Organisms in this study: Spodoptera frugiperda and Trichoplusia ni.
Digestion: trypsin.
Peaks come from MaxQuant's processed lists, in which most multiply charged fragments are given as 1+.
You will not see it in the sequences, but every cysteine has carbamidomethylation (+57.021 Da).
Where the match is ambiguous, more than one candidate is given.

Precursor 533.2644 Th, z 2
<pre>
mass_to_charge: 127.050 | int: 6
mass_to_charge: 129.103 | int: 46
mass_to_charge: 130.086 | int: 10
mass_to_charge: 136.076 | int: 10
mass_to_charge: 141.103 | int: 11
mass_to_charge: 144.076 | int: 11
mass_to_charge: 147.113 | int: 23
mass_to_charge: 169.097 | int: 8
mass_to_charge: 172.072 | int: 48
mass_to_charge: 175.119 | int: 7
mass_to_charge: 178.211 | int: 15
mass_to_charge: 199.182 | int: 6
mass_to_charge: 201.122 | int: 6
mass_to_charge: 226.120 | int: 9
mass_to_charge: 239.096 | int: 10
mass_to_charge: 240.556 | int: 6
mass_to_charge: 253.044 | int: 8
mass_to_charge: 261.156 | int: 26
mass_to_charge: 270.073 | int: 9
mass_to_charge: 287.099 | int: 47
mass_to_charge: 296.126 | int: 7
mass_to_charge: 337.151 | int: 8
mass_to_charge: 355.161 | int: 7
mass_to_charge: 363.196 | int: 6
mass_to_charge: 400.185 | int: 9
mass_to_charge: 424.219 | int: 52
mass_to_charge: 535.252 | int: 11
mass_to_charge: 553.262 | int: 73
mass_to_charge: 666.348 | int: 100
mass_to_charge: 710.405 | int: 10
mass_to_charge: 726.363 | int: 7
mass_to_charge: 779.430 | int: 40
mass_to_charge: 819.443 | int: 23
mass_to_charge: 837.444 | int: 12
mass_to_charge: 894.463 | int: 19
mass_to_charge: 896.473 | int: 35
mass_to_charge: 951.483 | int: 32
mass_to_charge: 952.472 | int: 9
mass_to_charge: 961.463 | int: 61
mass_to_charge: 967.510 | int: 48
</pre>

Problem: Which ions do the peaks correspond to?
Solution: {"y1-H2O": 129.103, "y1-NH3": 130.086, "imm(Y)": 136.076, "a2": 144.076, "y1": 147.113, "b2": 172.072, "y2": 261.156, "b3-NH3": 270.073, "b3": 287.099, "b4": 400.185, "y3": 424.219, "y4-H2O": 535.252, "y4": 553.262, "y5": 666.348, "y6": 779.430, "y7": 894.463, "y8": 951.483}

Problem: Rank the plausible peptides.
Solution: NGDLLEYNK
Probability correct: 99%
Could also be: n/a